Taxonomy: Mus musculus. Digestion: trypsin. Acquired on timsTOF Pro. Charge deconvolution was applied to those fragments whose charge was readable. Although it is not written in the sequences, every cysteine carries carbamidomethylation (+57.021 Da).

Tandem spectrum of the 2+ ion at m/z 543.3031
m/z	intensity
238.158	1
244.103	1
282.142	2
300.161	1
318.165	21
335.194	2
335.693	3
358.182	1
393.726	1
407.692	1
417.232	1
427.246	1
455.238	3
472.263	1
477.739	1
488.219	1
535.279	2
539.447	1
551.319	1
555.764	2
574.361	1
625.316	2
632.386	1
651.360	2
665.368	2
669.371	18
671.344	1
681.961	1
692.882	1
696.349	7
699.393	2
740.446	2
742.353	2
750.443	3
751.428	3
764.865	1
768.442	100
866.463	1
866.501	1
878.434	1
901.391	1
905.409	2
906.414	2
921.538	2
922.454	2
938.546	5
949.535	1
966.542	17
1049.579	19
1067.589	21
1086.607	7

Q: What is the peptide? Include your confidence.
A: HFGIK[hydroxyisobutyryl]VPTT
Assignment confidence: strong, 90%

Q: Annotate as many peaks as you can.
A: 768.442 -> b6, 318.165 -> y3, 669.371 -> b5, 966.542 -> b8, 938.546 -> a8, 751.428 -> b6-NH3, 455.238 -> b4, 750.443 -> b6-H2O, 740.446 -> a6, 651.360 -> b5-H2O, 335.194 -> b5++, 300.161 -> y3-H2O, 427.246 -> a4, 417.232 -> y4

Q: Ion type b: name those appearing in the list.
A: b4, b5, b6 and b8.

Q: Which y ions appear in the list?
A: y3 and y4.